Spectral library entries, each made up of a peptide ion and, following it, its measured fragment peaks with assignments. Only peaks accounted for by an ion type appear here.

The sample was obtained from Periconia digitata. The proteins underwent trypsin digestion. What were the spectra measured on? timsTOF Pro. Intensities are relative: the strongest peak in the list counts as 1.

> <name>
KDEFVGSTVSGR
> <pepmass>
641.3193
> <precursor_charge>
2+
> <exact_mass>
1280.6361
peak_mz	Relative intensity	assignment
520.240	0.01	b4
591.306	0.01	a5
606.317	0.02	y6
619.304	0.02	b5
663.338	0.09	y7
762.403	0.06	y8
909.471	0.05	y9
1038.514	0.03	y10
1153.532	0.03	y11
1281.630	1.00	precursor
$$$$
Reliability: confident

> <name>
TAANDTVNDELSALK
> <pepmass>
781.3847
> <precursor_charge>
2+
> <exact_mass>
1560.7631
peak_mz	Relative intensity	assignment
301.110	0.02	internal AND
331.228	0.02	y3
402.158	0.02	internal ANDT
418.268	0.04	y4
456.169	0.02	b5-NH3
473.196	0.05	b5
531.342	0.02	y5
556.229	0.02	b6-H2O
574.243	0.04	b6
655.296	0.03	b7-H2O
659.824	0.05	y12++
660.389	0.04	y6
673.311	0.04	b7
686.340	0.01	y13-H2O++
772.379	0.04	precursor-H2O++
775.411	0.05	y7
787.349	0.01	b8
889.455	0.26	y8
988.526	0.12	y9
1089.570	0.11	y10
1144.503	0.02	b11
1204.596	0.07	y11
1300.623	0.02	y12-H2O
1318.646	0.05	y12
1372.645	0.03	y13-NH3
1389.665	0.22	y13
1460.716	0.05	y14
1561.760	1.00	precursor
$$$$
Reliability: confident